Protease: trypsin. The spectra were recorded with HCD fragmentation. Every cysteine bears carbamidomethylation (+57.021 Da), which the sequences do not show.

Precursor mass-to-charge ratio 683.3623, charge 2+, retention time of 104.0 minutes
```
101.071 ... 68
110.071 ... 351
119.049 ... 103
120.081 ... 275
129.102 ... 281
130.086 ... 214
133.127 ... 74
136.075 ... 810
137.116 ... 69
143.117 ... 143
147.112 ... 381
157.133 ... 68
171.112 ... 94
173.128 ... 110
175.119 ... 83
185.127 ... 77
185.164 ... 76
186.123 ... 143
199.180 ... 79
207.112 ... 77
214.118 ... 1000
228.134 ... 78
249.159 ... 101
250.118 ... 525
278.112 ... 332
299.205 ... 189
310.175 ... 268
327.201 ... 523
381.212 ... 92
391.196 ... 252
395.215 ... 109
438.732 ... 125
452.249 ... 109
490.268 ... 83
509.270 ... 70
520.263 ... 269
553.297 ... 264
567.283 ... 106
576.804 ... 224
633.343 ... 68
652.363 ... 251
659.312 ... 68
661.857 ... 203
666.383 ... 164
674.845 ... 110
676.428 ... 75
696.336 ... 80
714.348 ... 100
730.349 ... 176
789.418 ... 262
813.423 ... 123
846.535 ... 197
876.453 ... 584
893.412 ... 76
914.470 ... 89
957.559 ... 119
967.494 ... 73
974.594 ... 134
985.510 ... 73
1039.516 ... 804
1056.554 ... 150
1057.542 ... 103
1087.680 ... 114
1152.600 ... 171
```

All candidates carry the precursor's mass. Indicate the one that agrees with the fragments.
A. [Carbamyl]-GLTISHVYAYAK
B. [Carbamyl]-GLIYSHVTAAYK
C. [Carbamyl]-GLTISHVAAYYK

Candidate B.

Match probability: 0.99
Fragment matches:
110.071: imm H
129.102: y1-H2O+
130.086: y1-NH3+
136.075: imm Y
147.112: y1+
186.123: a2+
214.118: b2+
299.205: a3+
310.175: y2+
327.201: b3+
381.212: y3+
395.215: y7++
438.732: y8++
452.249: y4+
490.268: b4+
520.263: y9++
553.297: y5+
576.804: y10++
633.343: y11++
652.363: y6+
674.845: parent-NH3++
714.348: b6+
789.418: y7+
813.423: b7+
876.453: y8+
914.470: b8+
967.494: b9-H2O+
985.510: b9+
1039.516: y9+
1152.600: y10+